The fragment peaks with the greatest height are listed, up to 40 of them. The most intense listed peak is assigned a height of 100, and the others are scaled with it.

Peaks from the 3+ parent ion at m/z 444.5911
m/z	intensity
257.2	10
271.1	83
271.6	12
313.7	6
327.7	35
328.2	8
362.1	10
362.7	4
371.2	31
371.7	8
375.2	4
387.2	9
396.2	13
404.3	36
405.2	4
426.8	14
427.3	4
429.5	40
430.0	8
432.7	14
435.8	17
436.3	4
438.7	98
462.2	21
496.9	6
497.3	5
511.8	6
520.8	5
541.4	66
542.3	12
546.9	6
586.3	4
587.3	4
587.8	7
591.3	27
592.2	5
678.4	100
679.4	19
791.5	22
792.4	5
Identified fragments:
375.2,y3 +TVR
462.2,y4 +S
591.3,y5 +E
678.4,y6 +S
791.5,y7 +L
396.2,y7(2+)
404.3,b1 +[TMTpro]-V
541.4,b2 +H
271.1,b2(2+)
327.7,b3(2+) +L
371.2,b4(2+) +S
435.8,b5(2+) +E
257.2,y2-NH3
387.2,y7-H2O(2+)
362.1,b4-H2O(2+)
426.8,b5-H2O(2+)
520.8,b7-H2O(2+)
438.7,precursor-H2O(3+)
405.2,b1 13C
542.3,b2 13C
592.2,y5 13C
679.4,y6 13C
792.4,y7 13C
Shortlist:
#1 [TMTpro]-VHLSESTVR (prob. 99%)
Chemical formula: C51[13C]7H99N15[15N]2O18 | Error: -1.1 ppm | Observed mass: 1330.751 Da

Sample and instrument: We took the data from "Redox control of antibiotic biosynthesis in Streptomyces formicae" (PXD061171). Material from Streptomyces formicae was analysed. Conditions of this sample: material: whole-cell biomass; medium: SFM agar; time: 5 days growth. The digest was prepared with trypsin. Tandem mass spectra were obtained on Orbitrap Eclipse by means of CID fragmentation. Fragment m/z values are accurate only to about 0.5.